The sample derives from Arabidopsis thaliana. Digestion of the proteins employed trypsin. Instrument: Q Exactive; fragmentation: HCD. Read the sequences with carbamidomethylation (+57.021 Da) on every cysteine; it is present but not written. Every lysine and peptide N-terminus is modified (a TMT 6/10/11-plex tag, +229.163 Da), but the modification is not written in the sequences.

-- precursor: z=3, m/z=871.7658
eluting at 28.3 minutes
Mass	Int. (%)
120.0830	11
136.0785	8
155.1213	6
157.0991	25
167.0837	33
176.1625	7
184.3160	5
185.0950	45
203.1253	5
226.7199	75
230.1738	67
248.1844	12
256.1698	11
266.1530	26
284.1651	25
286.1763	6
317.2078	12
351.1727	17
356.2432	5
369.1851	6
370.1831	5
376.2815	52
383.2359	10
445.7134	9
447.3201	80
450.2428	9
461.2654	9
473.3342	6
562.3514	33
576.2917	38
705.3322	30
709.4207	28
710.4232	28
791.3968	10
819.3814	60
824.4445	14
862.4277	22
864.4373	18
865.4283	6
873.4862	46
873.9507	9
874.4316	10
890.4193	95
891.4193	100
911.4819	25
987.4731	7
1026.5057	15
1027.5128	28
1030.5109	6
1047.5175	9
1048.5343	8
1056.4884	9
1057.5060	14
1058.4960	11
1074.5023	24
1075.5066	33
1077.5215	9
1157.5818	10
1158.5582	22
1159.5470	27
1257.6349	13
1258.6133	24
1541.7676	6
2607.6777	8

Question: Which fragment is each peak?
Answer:
y1 +K	376.2815
y2 +A	447.3201
y3 +D	562.3514
y4 +F	709.4207
y5 +D	824.4445
y6 +S	911.4819
y7 +D	1026.5057
y14++	862.4277
b1 +S	317.2078
b3 +SG	461.2654
b4 +D	576.2917
b5 +E	705.3322
b6 +N	819.3814
b7 +A	890.4193
b8 +P	987.4731
b9 +S	1074.5023
b9-H2O	1056.4884
a6	791.3968
internal PS-CO	157.0991
internal PS-H2O	167.0837
internal PS	185.0950
internal PSV-H2O	266.1530
internal PSV	284.1651
internal SVV	286.1763
internal PSPS	369.1851
internal NAPS	370.1831
internal PSVV	383.2359
immonium F	120.0830
cleaved tag	230.1738
b7 M+1	891.4193

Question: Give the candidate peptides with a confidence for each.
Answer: SSGDENAPSPSVVMDSDFDAK
Estimated confidence: confident, 99%
Close rivals: none

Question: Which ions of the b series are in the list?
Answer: b1, b3, b4, b5, b6, b7, b8 and b9.

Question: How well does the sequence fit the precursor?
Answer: The expected m/z is 871.7512, making the error +16.7 ppm.

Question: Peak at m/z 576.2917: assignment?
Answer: m/z 576.2917 represents b4, namely the first 4 residues (SSGD), charge 1+.